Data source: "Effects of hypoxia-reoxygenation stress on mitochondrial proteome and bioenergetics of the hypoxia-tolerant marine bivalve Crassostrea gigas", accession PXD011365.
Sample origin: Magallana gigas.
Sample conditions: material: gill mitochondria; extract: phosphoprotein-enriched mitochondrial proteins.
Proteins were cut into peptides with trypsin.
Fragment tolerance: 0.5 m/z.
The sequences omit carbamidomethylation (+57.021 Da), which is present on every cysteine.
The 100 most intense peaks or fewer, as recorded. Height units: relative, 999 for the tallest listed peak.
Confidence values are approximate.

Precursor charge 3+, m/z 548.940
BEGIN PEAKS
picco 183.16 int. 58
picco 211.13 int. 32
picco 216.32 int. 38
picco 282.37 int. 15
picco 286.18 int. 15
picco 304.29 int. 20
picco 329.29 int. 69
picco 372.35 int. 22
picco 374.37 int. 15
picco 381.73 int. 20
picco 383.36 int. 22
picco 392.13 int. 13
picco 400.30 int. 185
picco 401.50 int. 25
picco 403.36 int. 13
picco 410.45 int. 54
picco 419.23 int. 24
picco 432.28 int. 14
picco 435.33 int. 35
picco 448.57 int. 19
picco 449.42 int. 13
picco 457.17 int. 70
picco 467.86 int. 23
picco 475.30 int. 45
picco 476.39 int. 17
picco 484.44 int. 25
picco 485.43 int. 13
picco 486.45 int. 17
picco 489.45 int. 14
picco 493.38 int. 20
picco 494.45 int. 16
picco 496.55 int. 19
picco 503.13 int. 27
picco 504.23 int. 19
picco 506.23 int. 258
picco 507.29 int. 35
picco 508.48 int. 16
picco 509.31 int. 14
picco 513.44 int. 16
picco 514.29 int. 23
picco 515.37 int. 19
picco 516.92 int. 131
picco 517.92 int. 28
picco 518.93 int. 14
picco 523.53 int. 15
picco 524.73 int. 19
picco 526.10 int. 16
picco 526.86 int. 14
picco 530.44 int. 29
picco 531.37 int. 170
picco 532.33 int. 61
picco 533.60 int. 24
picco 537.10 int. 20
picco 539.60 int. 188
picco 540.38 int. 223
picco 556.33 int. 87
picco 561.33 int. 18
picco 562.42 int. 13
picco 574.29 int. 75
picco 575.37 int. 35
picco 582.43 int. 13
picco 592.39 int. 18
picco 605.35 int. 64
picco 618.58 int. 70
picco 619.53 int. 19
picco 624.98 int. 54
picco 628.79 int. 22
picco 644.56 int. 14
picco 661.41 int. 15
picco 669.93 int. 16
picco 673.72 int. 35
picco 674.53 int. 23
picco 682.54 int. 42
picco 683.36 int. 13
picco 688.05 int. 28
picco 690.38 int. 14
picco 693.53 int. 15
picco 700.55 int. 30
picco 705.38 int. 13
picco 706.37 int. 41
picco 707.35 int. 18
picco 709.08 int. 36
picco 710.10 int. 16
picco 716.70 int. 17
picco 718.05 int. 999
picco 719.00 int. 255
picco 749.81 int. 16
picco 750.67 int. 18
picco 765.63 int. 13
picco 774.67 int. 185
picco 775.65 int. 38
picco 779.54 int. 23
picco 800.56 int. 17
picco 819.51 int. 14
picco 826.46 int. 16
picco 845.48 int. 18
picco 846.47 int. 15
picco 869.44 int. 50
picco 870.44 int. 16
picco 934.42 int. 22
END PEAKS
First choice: PIAQSTIDEEEREK - 90%; or GFETFLMTGEMIIR - 5%
Another sequence also explains some of the peaks.
PTMs: none | Calculated mass: 1643.8002 Da | Intensity explained: 30% | Bonds covered: 4 of 13 | Observed mass: 1643.798 Da | Residues the ladder does not order: Q4-I7, D8-K14
Fragment matches (best match):
ion	m/z
a2	183.16
b2	211.13
y7^2	467.86
y13^3	516.92
y11^2	682.54
y12^2	718.05
y13^2	774.67
y7	934.42